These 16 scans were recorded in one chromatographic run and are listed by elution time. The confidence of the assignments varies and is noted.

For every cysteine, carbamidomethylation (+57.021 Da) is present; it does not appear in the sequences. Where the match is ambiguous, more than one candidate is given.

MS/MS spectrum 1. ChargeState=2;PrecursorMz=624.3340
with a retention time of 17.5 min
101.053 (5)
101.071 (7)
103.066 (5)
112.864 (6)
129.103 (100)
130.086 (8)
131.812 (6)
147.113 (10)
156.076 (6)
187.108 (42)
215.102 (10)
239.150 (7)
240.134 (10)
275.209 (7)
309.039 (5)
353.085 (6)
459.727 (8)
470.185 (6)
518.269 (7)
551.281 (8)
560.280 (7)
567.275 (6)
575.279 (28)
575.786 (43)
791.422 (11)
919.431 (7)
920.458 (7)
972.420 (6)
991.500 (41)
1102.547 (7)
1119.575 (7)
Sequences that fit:
1) KQAESASEAAKK	99%
Matched intensity: 54%; Organism: Homo sapiens
Peak annotations:
101.053 (5) <unassigned>
101.071 (7) <imm. Q>
103.066 (5) <unassigned>
112.864 (6) <unassigned>
129.103 (100) <y(1)-H2O>
130.086 (8) <y(1)-NH3>
131.812 (6) <unassigned>
147.113 (10) <y(1)>
156.076 (6) <unassigned>
187.108 (42) <unassigned>
215.102 (10) <unassigned>
239.150 (7) <b(2)-H2O>
240.134 (10) <b(2)-NH3>
275.209 (7) <y(2)>
309.039 (5) <unassigned>
353.085 (6) <unassigned>
459.727 (8) <unassigned>
470.185 (6) <unassigned>
518.269 (7) <unassigned>
551.281 (8) <b(11)^2+>
560.280 (7) <y(11)^2+>
567.275 (6) <unassigned>
575.279 (28) <unassigned>
575.786 (43) <unassigned>
791.422 (11) <y(8)>
919.431 (7) <unassigned>
920.458 (7) <y(9)>
972.420 (6) <unassigned>
991.500 (41) <y(10)>
1102.547 (7) <y(11)-NH3>
1119.575 (7) <y(11)>

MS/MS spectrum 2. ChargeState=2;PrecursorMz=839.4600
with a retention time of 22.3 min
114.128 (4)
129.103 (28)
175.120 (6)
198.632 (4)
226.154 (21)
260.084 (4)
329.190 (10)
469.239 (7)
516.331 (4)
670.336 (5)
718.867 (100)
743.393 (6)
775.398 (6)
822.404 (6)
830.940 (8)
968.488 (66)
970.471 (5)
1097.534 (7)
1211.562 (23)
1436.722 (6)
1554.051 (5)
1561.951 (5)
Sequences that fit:
1) KLPKNEPQNATGAPGR	90%
Matched intensity: 81%; Organism: Homo sapiens
Peak annotations:
114.128 (4) <unassigned>
129.103 (28) <unassigned>
175.120 (6) <y(1)>
198.632 (4) <unassigned>
226.154 (21) <PK internal>
260.084 (4) <unassigned>
329.190 (10) <y(3)>
469.239 (7) <PKNE internal>
516.331 (4) <unassigned>
670.336 (5) <y(13)^2+>
718.867 (100) <y(14)^2+>
743.393 (6) <y(8)>
775.398 (6) <y(15)^2+>
822.404 (6) <unassigned>
830.940 (8) <parent-NH3^2+>
968.488 (66) <y(10)>
970.471 (5) <unassigned>
1097.534 (7) <y(11)>
1211.562 (23) <y(12)>
1436.722 (6) <y(14)>
1554.051 (5) <unassigned>
1561.951 (5) <unassigned>

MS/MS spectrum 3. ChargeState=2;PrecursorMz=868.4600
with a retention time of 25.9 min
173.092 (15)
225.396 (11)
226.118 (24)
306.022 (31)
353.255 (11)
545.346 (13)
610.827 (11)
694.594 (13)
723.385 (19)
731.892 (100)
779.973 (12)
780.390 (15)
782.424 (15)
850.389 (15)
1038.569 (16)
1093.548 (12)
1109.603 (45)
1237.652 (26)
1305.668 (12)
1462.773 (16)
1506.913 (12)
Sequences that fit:
1) TATPQQAQEVHEKLR	90%
Matched intensity: 68%; Organism: Homo sapiens
Peak annotations:
173.092 (15) <b(2)>
225.396 (11) <unassigned>
226.118 (24) <PQ internal>
306.022 (31) <unassigned>
353.255 (11) <unassigned>
545.346 (13) <y(4)>
610.827 (11) <y(10)-NH3^2+>
694.594 (13) <unassigned>
723.385 (19) <y(12)-NH3^2+>
731.892 (100) <y(12)^2+>
779.973 (12) <unassigned>
780.390 (15) <unassigned>
782.424 (15) <y(13)^2+>
850.389 (15) <unassigned>
1038.569 (16) <y(8)>
1093.548 (12) <unassigned>
1109.603 (45) <y(9)>
1237.652 (26) <y(10)>
1305.668 (12) <unassigned>
1462.773 (16) <y(12)>
1506.913 (12) <unassigned>

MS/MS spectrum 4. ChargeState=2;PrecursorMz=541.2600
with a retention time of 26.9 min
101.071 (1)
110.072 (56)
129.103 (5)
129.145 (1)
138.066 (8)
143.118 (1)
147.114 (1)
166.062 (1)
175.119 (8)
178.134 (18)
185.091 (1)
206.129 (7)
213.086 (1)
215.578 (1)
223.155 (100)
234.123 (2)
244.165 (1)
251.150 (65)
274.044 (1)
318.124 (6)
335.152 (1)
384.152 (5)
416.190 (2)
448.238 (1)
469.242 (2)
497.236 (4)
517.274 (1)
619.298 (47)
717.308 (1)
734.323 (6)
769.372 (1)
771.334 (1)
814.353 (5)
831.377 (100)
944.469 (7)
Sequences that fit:
1) HLPDGNICR	90%
Matched intensity: 89%; Organism: Homo sapiens
Peak annotations:
101.071 (1) <unassigned>
110.072 (56) <imm. H>
129.103 (5) <unassigned>
129.145 (1) <unassigned>
138.066 (8) <unassigned>
143.118 (1) <unassigned>
147.114 (1) <unassigned>
166.062 (1) <unassigned>
175.119 (8) <y(1)>
178.134 (18) <unassigned>
185.091 (1) <PD-CO internal>
206.129 (7) <unassigned>
213.086 (1) <PD internal>
215.578 (1) <unassigned>
223.155 (100) <a(2)>
234.123 (2) <unassigned>
244.165 (1) <unassigned>
251.150 (65) <b(2)>
274.044 (1) <unassigned>
318.124 (6) <y(2)-NH3>
335.152 (1) <y(2)>
384.152 (5) <PDGN internal>
416.190 (2) <y(7)^2+>
448.238 (1) <y(3)>
469.242 (2) <unassigned>
497.236 (4) <PDGNI internal>
517.274 (1) <unassigned>
619.298 (47) <y(5)>
717.308 (1) <y(6)-NH3>
734.323 (6) <y(6)>
769.372 (1) <unassigned>
771.334 (1) <unassigned>
814.353 (5) <y(7)-NH3>
831.377 (100) <y(7)>
944.469 (7) <y(8)>

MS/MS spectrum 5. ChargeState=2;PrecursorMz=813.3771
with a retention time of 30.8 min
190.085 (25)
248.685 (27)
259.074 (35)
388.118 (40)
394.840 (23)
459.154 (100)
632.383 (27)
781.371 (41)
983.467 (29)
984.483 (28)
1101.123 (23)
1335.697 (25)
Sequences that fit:
1) [Gln->pyro-Glu]-QM[Oxidation]EAALSSKENYQK	90%
Matched intensity: 48%; Organism: Homo sapiens
Peak annotations:
190.085 (25) <unassigned>
248.685 (27) <unassigned>
259.074 (35) <b(2)>
388.118 (40) <b(3)>
394.840 (23) <unassigned>
459.154 (100) <b(4)>
632.383 (27) <unassigned>
781.371 (41) <unassigned>
983.467 (29) <y(8)>
984.483 (28) <unassigned>
1101.123 (23) <unassigned>
1335.697 (25) <unassigned>

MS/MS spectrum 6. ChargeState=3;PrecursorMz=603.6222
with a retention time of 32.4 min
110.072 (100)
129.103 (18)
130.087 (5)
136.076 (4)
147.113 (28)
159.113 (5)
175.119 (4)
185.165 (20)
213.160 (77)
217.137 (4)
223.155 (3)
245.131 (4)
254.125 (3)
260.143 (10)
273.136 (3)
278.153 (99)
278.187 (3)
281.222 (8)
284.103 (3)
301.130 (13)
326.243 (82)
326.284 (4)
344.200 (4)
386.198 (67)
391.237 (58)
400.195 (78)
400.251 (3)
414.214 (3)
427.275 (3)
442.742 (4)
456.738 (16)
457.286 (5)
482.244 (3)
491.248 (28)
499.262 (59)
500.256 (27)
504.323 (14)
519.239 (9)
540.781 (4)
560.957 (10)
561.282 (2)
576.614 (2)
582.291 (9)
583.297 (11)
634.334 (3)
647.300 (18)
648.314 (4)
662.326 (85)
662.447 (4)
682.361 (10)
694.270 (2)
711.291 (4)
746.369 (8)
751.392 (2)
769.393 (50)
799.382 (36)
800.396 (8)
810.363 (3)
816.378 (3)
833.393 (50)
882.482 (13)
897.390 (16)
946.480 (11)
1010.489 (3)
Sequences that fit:
1) NRLDYHISVQNM[Oxidation]M[Oxidation]R	99%
Matched intensity: 44%; Organism: Homo sapiens
Peak annotations:
110.072 (100) <imm. H>
129.103 (18) <unassigned>
130.087 (5) <unassigned>
136.076 (4) <imm. Y>
147.113 (28) <unassigned>
159.113 (5) <unassigned>
175.119 (4) <y(1)>
185.165 (20) <unassigned>
213.160 (77) <unassigned>
217.137 (4) <unassigned>
223.155 (3) <unassigned>
245.131 (4) <unassigned>
254.125 (3) <b(2)-NH3>
260.143 (10) <unassigned>
273.136 (3) <unassigned>
278.153 (99) <unassigned>
278.187 (3) <unassigned>
281.222 (8) <unassigned>
284.103 (3) <unassigned>
301.130 (13) <unassigned>
326.243 (82) <unassigned>
326.284 (4) <unassigned>
344.200 (4) <unassigned>
386.198 (67) <unassigned>
391.237 (58) <unassigned>
400.195 (78) <b(6)^2+>
400.251 (3) <unassigned>
414.214 (3) <YHI internal>
427.275 (3) <unassigned>
442.742 (4) <unassigned>
456.738 (16) <b(7)^2+>
457.286 (5) <unassigned>
482.244 (3) <unassigned>
491.248 (28) <b(8)-H2O^2+>
499.262 (59) <b(4)>
500.256 (27) <b(8)^2+>
504.323 (14) <unassigned>
519.239 (9) <unassigned>
540.781 (4) <b(9)-H2O^2+>
560.957 (10) <unassigned>
561.282 (2) <unassigned>
576.614 (2) <unassigned>
582.291 (9) <parent-CH4SO^3+>
583.297 (11) <unassigned>
634.334 (3) <a(5)>
647.300 (18) <unassigned>
648.314 (4) <unassigned>
662.326 (85) <b(5)>
662.447 (4) <unassigned>
682.361 (10) <unassigned>
694.270 (2) <y(5)-NH3>
711.291 (4) <y(5)>
746.369 (8) <unassigned>
751.392 (2) <unassigned>
769.393 (50) <unassigned>
799.382 (36) <b(6)>
800.396 (8) <unassigned>
810.363 (3) <y(6)>
816.378 (3) <unassigned>
833.393 (50) <y(7)-CH4SO>
882.482 (13) <unassigned>
897.390 (16) <y(7)>
946.480 (11) <y(8)-CH4SO>
1010.489 (3) <unassigned>

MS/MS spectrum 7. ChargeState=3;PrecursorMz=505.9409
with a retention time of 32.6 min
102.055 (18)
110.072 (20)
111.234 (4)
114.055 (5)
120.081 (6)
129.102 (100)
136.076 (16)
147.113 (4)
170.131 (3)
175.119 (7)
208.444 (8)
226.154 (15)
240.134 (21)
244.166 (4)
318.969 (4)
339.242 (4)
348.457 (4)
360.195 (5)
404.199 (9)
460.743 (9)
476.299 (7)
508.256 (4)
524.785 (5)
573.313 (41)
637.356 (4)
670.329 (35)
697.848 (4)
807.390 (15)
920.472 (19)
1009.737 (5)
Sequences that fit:
1) [Acetyl]-AEKPKLHYFNAR	99%
Matched intensity: 58%; Organism: Homo sapiens
Peak annotations:
102.055 (18) <imm. E>
110.072 (20) <imm. H>
111.234 (4) <unassigned>
114.055 (5) <b(1)>
120.081 (6) <imm. F>
129.102 (100) <unassigned>
136.076 (16) <imm. Y>
147.113 (4) <unassigned>
170.131 (3) <unassigned>
175.119 (7) <y(1)>
208.444 (8) <unassigned>
226.154 (15) <KP internal>
240.134 (21) <unassigned>
244.166 (4) <unassigned>
318.969 (4) <unassigned>
339.242 (4) <unassigned>
348.457 (4) <unassigned>
360.195 (5) <y(3)>
404.199 (9) <y(6)^2+>
460.743 (9) <y(7)^2+>
476.299 (7) <PKLH internal>
508.256 (4) <unassigned>
524.785 (5) <y(8)^2+>
573.313 (41) <y(9)^2+>
637.356 (4) <y(10)^2+>
670.329 (35) <y(5)>
697.848 (4) <unassigned>
807.390 (15) <y(6)>
920.472 (19) <y(7)>
1009.737 (5) <unassigned>

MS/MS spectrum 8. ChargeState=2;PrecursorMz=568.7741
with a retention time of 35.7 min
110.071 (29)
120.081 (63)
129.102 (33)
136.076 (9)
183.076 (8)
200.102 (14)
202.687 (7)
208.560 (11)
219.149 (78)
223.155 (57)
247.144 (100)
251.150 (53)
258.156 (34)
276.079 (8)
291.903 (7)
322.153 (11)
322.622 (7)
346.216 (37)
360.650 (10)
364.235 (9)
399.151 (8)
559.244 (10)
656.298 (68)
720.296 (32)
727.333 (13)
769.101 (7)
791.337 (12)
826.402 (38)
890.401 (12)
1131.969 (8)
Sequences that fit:
1) FVVAPGEDM[Oxidation]R	90%
Matched intensity: 66%; Organism: Homo sapiens
Peak annotations:
110.071 (29) <unassigned>
120.081 (63) <imm. F>
129.102 (33) <unassigned>
136.076 (9) <unassigned>
183.076 (8) <unassigned>
200.102 (14) <unassigned>
202.687 (7) <unassigned>
208.560 (11) <unassigned>
219.149 (78) <a(2)>
223.155 (57) <unassigned>
247.144 (100) <b(2)>
251.150 (53) <unassigned>
258.156 (34) <y(2)-CH4SO>
276.079 (8) <unassigned>
291.903 (7) <unassigned>
322.153 (11) <y(2)>
322.622 (7) <unassigned>
346.216 (37) <b(3)>
360.650 (10) <y(6)^2+>
364.235 (9) <unassigned>
399.151 (8) <PGED internal>
559.244 (10) <y(5)-CH4SO>
656.298 (68) <y(6)-CH4SO>
720.296 (32) <y(6)>
727.333 (13) <y(7)-CH4SO>
769.101 (7) <unassigned>
791.337 (12) <y(7)>
826.402 (38) <y(8)-CH4SO>
890.401 (12) <y(8)>
1131.969 (8) <unassigned>

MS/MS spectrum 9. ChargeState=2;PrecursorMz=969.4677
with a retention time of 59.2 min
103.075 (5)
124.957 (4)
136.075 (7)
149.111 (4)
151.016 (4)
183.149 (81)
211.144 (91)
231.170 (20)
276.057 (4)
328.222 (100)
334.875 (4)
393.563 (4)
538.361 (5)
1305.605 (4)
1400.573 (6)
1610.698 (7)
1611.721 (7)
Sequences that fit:
1) GKNM[Oxidation]CGLAACASYPIPLV	60%
2) other	40%
Peak annotations:
103.075 (5) <unassigned>
124.957 (4) <unassigned>
136.075 (7) <imm. Y>
149.111 (4) <unassigned>
151.016 (4) <unassigned>
183.149 (81) <PI-CO internal>
211.144 (91) <PI internal>
231.170 (20) <y(2)>
276.057 (4) <unassigned>
328.222 (100) <y(3)>
334.875 (4) <unassigned>
393.563 (4) <unassigned>
538.361 (5) <y(5)>
1305.605 (4) <unassigned>
1400.573 (6) <b(13)>
1610.698 (7) <b(15)>
1611.721 (7) <unassigned>

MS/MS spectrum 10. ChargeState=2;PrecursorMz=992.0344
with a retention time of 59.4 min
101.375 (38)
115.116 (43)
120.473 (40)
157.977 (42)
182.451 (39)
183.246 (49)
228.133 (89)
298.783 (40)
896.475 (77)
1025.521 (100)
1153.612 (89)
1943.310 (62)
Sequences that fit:
1) LNLGGDFIKESTATTFLR	60%
2) other	40%
Peak annotations:
101.375 (38) <unassigned>
115.116 (43) <unassigned>
120.473 (40) <unassigned>
157.977 (42) <unassigned>
182.451 (39) <unassigned>
183.246 (49) <unassigned>
228.133 (89) <b(2)>
298.783 (40) <unassigned>
896.475 (77) <y(8)>
1025.521 (100) <y(9)>
1153.612 (89) <y(10)>
1943.310 (62) <unassigned>

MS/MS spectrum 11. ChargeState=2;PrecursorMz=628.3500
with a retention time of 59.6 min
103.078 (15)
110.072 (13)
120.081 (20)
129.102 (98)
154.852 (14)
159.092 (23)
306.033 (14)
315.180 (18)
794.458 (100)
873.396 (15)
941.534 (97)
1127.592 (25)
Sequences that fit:
1) KWFPYFLVR	90%
Matched intensity: 63%; Organism: Homo sapiens
Peak annotations:
103.078 (15) <unassigned>
110.072 (13) <unassigned>
120.081 (20) <imm. F>
129.102 (98) <unassigned>
154.852 (14) <unassigned>
159.092 (23) <imm. W>
306.033 (14) <unassigned>
315.180 (18) <b(2)>
794.458 (100) <y(6)>
873.396 (15) <unassigned>
941.534 (97) <y(7)>
1127.592 (25) <y(8)>

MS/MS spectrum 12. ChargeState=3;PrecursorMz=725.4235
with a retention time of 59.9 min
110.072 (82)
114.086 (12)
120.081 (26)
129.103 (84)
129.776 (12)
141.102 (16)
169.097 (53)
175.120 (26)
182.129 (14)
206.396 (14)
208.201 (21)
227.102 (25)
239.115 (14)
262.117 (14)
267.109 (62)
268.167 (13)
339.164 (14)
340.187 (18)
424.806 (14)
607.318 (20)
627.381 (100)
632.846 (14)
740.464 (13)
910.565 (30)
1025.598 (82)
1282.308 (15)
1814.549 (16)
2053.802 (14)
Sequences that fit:
1) HEIVQTLSLKDGLIPLEIR	90%
Matched intensity: 55%; Organism: Homo sapiens
Peak annotations:
110.072 (82) <imm. H>
114.086 (12) <unassigned>
120.081 (26) <unassigned>
129.103 (84) <unassigned>
129.776 (12) <unassigned>
141.102 (16) <unassigned>
169.097 (53) <unassigned>
175.120 (26) <y(1)>
182.129 (14) <unassigned>
206.396 (14) <unassigned>
208.201 (21) <unassigned>
227.102 (25) <unassigned>
239.115 (14) <a(2)>
262.117 (14) <unassigned>
267.109 (62) <b(2)>
268.167 (13) <unassigned>
339.164 (14) <unassigned>
340.187 (18) <PLE internal>
424.806 (14) <unassigned>
607.318 (20) <b(5)>
627.381 (100) <y(5)>
632.846 (14) <b(11)^2+>
740.464 (13) <y(6)>
910.565 (30) <y(8)>
1025.598 (82) <y(9)>
1282.308 (15) <unassigned>
1814.549 (16) <unassigned>
2053.802 (14) <unassigned>

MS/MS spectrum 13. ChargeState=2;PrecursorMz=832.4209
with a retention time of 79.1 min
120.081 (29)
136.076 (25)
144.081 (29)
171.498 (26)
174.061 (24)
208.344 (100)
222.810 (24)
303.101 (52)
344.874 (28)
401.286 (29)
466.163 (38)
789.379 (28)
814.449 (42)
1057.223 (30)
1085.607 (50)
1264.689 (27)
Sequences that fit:
1) [Acetyl]-MEYLSALNPSDLLR	90%
Matched intensity: 45%; Organism: Homo sapiens
Peak annotations:
120.081 (29) <unassigned>
136.076 (25) <imm. Y>
144.081 (29) <unassigned>
171.498 (26) <unassigned>
174.061 (24) <b(1)>
208.344 (100) <unassigned>
222.810 (24) <unassigned>
303.101 (52) <b(2)>
344.874 (28) <unassigned>
401.286 (29) <y(3)>
466.163 (38) <b(3)>
789.379 (28) <unassigned>
814.449 (42) <y(7)>
1057.223 (30) <unassigned>
1085.607 (50) <y(10)>
1264.689 (27) <unassigned>

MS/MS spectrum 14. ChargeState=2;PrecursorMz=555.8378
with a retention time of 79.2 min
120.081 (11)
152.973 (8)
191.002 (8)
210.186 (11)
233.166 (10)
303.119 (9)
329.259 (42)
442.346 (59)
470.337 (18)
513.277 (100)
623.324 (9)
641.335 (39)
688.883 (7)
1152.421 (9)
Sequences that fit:
1) LNREQLLPK	70%
2) other	30%
Peak annotations:
120.081 (11) <unassigned>
152.973 (8) <unassigned>
191.002 (8) <unassigned>
210.186 (11) <unassigned>
233.166 (10) <unassigned>
303.119 (9) <unassigned>
329.259 (42) <unassigned>
442.346 (59) <unassigned>
470.337 (18) <y(4)>
513.277 (100) <b(4)>
623.324 (9) <b(5)-H2O>
641.335 (39) <b(5)>
688.883 (7) <unassigned>
1152.421 (9) <unassigned>

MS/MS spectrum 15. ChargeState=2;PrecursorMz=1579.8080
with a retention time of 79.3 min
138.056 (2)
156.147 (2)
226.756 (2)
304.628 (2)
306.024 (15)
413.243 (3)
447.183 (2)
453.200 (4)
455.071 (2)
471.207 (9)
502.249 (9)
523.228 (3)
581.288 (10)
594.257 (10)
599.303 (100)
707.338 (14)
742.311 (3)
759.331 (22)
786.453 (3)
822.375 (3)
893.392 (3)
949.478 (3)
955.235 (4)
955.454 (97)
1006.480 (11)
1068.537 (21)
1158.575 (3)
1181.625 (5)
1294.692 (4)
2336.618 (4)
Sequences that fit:
1) ALIDMYIEGIADLGEM[Oxidation]ILLLPVCPPEEK	90%
Matched intensity: 81%; Organism: Homo sapiens
Peak annotations:
138.056 (2) <unassigned>
156.147 (2) <unassigned>
226.756 (2) <unassigned>
304.628 (2) <unassigned>
306.024 (15) <unassigned>
413.243 (3) <b(4)>
447.183 (2) <unassigned>
453.200 (4) <PPEE internal>
455.071 (2) <unassigned>
471.207 (9) <unassigned>
502.249 (9) <y(4)>
523.228 (3) <unassigned>
581.288 (10) <y(5)-H2O>
594.257 (10) <unassigned>
599.303 (100) <y(5)>
707.338 (14) <b(6)>
742.311 (3) <y(6)-NH3>
759.331 (22) <y(6)>
786.453 (3) <unassigned>
822.375 (3) <unassigned>
893.392 (3) <unassigned>
949.478 (3) <b(8)>
955.235 (4) <unassigned>
955.454 (97) <y(8)>
1006.480 (11) <b(9)>
1068.537 (21) <y(9)>
1158.575 (3) <unassigned>
1181.625 (5) <y(10)>
1294.692 (4) <y(11)>
2336.618 (4) <unassigned>

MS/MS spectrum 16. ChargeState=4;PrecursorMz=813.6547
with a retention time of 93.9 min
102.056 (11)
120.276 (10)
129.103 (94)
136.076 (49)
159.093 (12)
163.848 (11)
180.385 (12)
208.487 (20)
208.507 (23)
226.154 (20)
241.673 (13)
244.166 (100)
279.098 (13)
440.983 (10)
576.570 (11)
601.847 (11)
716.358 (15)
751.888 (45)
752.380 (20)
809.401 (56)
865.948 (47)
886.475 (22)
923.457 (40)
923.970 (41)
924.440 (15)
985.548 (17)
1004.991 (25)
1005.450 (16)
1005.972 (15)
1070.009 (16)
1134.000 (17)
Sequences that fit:
1) VKVWTSGQVEEYDLDADDINSRVEMKPK	90%
Matched intensity: 69%; Organism: Homo sapiens
Peak annotations:
102.056 (11) <imm. E>
120.276 (10) <unassigned>
129.103 (94) <y(1)-H2O>
136.076 (49) <imm. Y>
159.093 (12) <imm. W>
163.848 (11) <unassigned>
180.385 (12) <unassigned>
208.487 (20) <unassigned>
208.507 (23) <unassigned>
226.154 (20) <y(2)-H2O>
241.673 (13) <unassigned>
244.166 (100) <y(2)>
279.098 (13) <YD internal>
440.983 (10) <unassigned>
576.570 (11) <unassigned>
601.847 (11) <unassigned>
716.358 (15) <y(12)^2+>
751.888 (45) <y(13)^2+>
752.380 (20) <unassigned>
809.401 (56) <y(14)^2+>
865.948 (47) <y(15)^2+>
886.475 (22) <b(8)>
923.457 (40) <y(16)^2+>
923.970 (41) <unassigned>
924.440 (15) <unassigned>
985.548 (17) <b(9)>
1004.991 (25) <y(17)^2+>
1005.450 (16) <unassigned>
1005.972 (15) <unassigned>
1070.009 (16) <unassigned>
1134.000 (17) <unassigned>

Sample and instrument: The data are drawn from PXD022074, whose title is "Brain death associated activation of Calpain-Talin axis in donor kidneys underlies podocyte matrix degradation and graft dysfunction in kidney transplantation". The sample is from Homo sapiens. Sample details: run type: fraction series; material: kidney cortex biopsy, pooled; fraction: gel slice 19. Peptides were generated by digestion with trypsin. Mass spectrometer: Q Exactive HF.